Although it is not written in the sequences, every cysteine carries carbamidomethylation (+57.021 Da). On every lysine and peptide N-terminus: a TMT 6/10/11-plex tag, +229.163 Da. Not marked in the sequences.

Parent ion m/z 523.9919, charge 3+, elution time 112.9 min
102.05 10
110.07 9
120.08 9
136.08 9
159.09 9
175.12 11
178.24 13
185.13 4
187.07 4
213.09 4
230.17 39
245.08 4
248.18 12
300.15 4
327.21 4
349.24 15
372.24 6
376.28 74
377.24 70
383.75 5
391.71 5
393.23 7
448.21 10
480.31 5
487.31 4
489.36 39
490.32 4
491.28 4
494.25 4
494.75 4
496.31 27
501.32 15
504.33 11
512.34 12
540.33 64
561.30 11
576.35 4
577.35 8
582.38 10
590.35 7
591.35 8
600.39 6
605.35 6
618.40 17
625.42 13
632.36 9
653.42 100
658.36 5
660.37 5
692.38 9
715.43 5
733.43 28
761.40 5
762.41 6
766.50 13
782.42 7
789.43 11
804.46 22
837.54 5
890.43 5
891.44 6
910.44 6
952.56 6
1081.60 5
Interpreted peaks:
  376.28 y1
  489.36 y2
  618.40 y3
  733.43 y4
  804.46 y5
  377.24 y8^3+
  540.33 b4
  653.42 b5
  766.50 b6
  837.54 b7
  952.56 b8
  1081.60 b9
  600.39 y3-18
  512.34 a4
  625.42 a5
  185.13 internal-LA
  187.07 internal-AD
  245.08 internal-DE
  300.15 internal-LAD
  102.05 imm(E)
  230.17 intact tag
Candidates, best first:
1. GGPVILADEIK | 99%
Modified residues: only the fixed ones | Error: -0.3 ppm | Share of listed intensity explained: 61% | Backbone bonds with an ion: 8 of 10 | From protein: AH domain-containing protein (ARFIP1, A0ABI7ZCG1)

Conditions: The sample originates from Felis catus. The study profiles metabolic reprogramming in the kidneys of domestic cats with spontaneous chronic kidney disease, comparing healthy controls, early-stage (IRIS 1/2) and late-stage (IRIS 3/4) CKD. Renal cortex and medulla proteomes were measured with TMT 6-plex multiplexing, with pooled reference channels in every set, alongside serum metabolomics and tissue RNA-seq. Sample conditions: material: kidney cortex. Digestion: trypsin. MS used: Orbitrap Fusion Lumos.